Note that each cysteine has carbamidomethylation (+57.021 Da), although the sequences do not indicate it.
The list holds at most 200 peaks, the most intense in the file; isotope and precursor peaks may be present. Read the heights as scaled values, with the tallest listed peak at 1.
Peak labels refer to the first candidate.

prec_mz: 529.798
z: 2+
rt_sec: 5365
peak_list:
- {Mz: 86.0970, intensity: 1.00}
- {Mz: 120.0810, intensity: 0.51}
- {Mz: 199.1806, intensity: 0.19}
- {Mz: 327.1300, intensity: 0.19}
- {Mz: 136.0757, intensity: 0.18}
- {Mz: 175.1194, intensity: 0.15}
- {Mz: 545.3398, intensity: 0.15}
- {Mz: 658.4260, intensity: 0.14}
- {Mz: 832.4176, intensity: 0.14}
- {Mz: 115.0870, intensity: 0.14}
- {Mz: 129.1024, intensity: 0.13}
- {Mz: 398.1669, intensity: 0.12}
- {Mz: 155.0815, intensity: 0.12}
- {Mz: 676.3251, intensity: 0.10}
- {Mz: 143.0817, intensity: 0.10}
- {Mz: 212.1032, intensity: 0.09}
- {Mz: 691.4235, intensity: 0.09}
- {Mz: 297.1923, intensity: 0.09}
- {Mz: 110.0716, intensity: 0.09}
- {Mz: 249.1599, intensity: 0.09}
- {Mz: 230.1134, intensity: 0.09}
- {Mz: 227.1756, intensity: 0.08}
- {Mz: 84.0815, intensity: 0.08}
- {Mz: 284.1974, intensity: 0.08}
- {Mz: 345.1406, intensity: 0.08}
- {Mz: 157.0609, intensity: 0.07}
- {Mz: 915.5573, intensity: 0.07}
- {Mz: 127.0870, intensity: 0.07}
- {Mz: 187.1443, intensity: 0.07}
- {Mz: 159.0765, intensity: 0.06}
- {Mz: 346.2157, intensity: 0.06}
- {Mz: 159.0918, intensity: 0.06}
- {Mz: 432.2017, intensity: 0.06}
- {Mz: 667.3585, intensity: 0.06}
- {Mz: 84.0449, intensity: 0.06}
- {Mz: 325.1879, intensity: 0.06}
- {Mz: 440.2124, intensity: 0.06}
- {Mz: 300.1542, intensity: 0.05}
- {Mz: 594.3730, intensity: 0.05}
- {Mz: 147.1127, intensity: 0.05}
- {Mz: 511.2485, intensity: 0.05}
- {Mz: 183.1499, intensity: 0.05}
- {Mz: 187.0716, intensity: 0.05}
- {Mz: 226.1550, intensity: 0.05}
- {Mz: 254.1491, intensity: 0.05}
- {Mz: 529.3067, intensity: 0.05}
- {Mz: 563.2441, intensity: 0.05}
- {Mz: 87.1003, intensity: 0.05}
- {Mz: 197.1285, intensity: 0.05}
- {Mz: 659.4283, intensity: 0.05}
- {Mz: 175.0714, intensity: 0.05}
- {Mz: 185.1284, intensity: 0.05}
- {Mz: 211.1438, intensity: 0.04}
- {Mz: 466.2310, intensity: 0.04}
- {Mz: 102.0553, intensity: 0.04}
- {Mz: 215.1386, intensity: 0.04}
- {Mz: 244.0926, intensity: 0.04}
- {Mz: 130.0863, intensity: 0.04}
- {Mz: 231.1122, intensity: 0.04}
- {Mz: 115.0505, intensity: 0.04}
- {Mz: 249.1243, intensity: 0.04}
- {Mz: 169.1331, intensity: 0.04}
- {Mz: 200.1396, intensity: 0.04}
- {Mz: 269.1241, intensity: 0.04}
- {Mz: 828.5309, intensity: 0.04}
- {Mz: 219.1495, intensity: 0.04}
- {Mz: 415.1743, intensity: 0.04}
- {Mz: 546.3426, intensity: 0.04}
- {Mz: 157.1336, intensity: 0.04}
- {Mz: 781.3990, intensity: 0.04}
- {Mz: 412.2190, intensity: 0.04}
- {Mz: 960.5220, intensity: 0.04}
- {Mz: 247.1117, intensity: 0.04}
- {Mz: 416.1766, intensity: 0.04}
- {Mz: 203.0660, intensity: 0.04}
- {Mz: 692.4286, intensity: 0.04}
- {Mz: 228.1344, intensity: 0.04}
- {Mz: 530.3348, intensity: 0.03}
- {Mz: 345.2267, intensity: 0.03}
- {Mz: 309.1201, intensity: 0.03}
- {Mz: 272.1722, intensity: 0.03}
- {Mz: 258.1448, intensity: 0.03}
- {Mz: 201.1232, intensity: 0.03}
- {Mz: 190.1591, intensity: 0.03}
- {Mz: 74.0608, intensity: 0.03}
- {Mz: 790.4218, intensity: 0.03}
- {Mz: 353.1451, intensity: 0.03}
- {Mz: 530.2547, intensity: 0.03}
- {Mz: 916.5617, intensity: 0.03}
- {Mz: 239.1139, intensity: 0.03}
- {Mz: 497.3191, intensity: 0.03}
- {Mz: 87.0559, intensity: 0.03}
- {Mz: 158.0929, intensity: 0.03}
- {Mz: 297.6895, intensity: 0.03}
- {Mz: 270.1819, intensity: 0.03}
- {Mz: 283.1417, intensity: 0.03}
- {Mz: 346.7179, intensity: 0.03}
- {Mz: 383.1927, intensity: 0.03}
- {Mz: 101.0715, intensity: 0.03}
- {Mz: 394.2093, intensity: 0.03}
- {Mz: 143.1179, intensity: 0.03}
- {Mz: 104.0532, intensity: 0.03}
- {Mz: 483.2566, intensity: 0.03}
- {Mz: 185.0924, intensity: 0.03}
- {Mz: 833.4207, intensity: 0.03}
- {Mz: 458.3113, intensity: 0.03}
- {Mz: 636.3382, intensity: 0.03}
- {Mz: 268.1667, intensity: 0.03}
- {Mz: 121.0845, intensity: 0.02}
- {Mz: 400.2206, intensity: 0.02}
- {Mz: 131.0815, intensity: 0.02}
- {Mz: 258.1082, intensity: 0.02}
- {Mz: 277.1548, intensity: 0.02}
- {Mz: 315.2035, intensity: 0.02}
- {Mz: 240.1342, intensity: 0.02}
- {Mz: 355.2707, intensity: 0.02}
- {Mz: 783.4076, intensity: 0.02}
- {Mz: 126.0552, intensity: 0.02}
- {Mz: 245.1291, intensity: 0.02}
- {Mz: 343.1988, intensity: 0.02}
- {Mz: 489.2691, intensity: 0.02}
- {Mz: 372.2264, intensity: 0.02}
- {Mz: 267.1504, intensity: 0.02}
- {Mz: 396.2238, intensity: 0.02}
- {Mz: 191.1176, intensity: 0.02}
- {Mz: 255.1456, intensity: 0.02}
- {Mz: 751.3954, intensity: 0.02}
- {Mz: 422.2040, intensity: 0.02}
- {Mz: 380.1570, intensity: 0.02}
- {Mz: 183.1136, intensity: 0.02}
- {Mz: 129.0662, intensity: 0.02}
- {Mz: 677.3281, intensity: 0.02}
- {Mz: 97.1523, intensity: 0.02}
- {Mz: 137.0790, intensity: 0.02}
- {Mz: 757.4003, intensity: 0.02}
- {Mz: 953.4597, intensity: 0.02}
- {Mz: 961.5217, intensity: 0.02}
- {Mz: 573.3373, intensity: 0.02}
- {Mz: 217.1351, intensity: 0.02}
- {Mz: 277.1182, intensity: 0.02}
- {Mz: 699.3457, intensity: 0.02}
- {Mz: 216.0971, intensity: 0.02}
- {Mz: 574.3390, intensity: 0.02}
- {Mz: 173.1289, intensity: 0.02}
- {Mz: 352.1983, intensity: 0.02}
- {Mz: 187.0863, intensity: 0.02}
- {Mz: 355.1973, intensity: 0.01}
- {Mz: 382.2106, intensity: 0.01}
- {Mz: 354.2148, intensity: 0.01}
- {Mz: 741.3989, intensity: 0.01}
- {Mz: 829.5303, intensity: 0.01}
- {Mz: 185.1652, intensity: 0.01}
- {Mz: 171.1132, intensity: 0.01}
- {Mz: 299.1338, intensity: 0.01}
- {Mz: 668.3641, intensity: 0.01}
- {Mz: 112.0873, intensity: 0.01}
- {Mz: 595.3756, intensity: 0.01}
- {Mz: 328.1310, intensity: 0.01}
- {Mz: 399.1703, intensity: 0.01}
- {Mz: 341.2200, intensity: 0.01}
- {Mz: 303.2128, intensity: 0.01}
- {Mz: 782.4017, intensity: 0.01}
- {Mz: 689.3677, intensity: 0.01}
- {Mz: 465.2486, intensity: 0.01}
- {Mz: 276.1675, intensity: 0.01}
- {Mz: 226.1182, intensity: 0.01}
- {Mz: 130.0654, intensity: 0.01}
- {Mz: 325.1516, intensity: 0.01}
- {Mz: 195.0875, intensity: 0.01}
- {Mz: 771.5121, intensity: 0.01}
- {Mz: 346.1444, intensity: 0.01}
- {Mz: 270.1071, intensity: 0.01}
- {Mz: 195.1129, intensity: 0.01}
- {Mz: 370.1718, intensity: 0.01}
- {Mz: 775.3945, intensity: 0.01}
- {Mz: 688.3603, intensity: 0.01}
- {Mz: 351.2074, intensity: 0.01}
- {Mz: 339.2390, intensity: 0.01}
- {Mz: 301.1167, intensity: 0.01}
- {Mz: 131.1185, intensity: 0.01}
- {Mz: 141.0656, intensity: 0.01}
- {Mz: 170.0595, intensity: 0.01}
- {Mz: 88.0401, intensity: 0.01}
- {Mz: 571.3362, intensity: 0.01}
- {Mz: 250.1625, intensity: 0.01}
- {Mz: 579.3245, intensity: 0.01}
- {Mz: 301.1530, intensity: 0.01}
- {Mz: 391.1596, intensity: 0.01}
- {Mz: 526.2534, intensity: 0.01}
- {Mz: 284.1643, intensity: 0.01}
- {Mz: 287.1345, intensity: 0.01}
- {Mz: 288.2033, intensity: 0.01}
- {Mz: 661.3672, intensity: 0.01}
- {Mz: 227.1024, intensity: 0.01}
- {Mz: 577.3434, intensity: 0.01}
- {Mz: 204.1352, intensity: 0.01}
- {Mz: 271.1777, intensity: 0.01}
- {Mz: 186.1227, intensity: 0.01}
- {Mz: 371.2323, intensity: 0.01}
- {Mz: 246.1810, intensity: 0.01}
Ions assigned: [(86.0970, "L/I immonium"), (199.1806, "a2"), (175.1194, "y1"), (832.4176, "y7"), (676.3251, "y5"), (227.1756, "b2"), (284.1974, "b3"), (432.2017, "y3"), (563.2441, "y4"), (87.1003, "L/I immonium isotope"), (415.1743, "y3-NH3"), (158.0929, "y1-NH3"), (270.1819, "int(LGV)"), (104.0532, "M immonium"), (833.4207, "y7 isotope"), (677.3281, "y5 isotope"), (112.0873, "R-NH3 immonium"), (775.3945, "y6")]
Sequence: LLGVLMPCR
Match confidence: almost certain
Formula: C46H83N13O11S2; Monoisotopic mass: 1057.5776 Da; Explained intensity: 23%; Backbone bonds with an ion: 6 of 8; Protein: [Pyruvate dehydrogenase [acetyl-transferring]]-phosphatase 2, mitochondrial (Pdp2, Q504M2); Protein positions: 341-349; Taxon: Mus musculus

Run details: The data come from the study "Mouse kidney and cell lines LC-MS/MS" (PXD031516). organism=Mus musculus. Recorded for this sample: genotype: wild type. The digest was prepared with trypsin. Precursors were fragmented using HCD.